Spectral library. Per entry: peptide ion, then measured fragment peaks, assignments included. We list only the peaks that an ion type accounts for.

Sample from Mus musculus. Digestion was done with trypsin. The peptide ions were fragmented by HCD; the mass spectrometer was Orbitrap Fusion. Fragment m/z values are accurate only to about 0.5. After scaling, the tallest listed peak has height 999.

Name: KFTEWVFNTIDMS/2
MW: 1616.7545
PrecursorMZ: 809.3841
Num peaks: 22
120.23 200 imm(F)
219.07 739 y2-H2O
237.12 430 y2
334.20 219 y3-H2O
506.32 231 b4
568.41 296 b9-H2O 2+
577.38 450 b9 2+
692.32 383 b5
763.45 210 a6
791.40 999 b6
792.47 465 b6 M+1
938.48 646 b7
939.51 232 b7 M+1
1052.51 350 b8
1053.55 224 b8 M+1
1135.58 460 b9-H2O
1136.63 241 b9-H2O M+1
1153.57 599 b9
1154.60 352 b9 M+1
1266.60 214 b10
1381.72 591 b11
1382.75 474 b11 M+1
Conf.: 0.99

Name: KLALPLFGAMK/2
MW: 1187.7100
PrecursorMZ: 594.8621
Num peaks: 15
129.10 999 y1-H2O
224.17 134 b2-H2O
242.16 183 b2
398.31 203 a4
406.30 128 y4
426.33 156 b4
553.35 148 y5
586.21 169 precursor-H2O 2+
763.45 963 y7
764.49 482 y7 M+1
876.54 209 y8
947.58 701 y9
948.58 476 y9 M+1
1060.65 350 y10
1061.69 267 y10 M+1
Conf.: 0.99

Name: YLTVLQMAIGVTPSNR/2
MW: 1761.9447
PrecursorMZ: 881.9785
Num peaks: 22
157.18 312 y1-H2O
175.18 270 y1
249.15 342 a2
277.20 384 b2
360.20 519 b3-H2O
378.24 305 b3
459.31 384 b4-H2O
473.34 669 y4
572.31 274 b5-H2O
574.41 593 y5
730.43 999 y7
731.46 486 y7 M+1
843.53 641 y8
844.51 336 y8 M+1
914.57 779 y9
915.57 383 y9 M+1
1045.58 793 y10
1046.59 556 y10 M+1
1173.63 714 y11
1174.60 559 y11 M+1
1286.73 518 y12
1287.71 436 y12 M+1
Conf.: 0.99

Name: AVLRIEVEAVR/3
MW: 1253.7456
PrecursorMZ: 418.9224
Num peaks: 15
143.16 416 a2
171.16 90 b2
175.12 236 y1
345.28 113 y3
474.29 126 y4
486.45 85 y8 2+
534.00 91 y9-H2O 2+
543.01 999 y9 2+
573.39 69 y5
592.51 188 y10 2+
682.44 97 b6
683.45 36 b6 M+1
702.41 39 y6
815.45 64 y7
910.57 36 b8
Conf.: 0.99